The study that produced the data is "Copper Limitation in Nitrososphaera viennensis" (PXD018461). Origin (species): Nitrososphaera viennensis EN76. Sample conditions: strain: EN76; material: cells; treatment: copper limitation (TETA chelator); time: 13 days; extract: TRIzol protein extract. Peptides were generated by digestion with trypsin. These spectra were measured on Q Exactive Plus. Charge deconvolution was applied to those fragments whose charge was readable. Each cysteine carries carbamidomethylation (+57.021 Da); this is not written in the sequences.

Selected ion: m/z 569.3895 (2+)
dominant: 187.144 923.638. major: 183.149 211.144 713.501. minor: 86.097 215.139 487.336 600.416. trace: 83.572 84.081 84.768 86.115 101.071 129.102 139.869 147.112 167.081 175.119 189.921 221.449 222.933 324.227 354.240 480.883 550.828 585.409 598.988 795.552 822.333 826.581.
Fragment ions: y1+ +K = 147.11, y4+ +ALR = 487.34, y5+ +L = 600.42, y6+ +L = 713.50, y7+ +I = 826.58, y8+ +P = 923.64, b2+ +TL = 215.14, y1-H2O+ = 129.10, a2+ = 187.14, int LP-CO = 183.15, int LP = 211.14, int LPI = 324.23, immonium K-NH3 = 84.08, immonium L/I = 86.10
Call: TLPILLALRK [confident]
Modified residues: none
Formula: C54H100N14O12
Backbone bonds with an ion: 6 of 9
Protein: Geranylgeranyl pyrophosphate synthase (gds, A0A060HP95)
Residues: 248-257
Species: Nitrososphaera viennensis
Order not shown by the fragments: T1-L2, A7-R9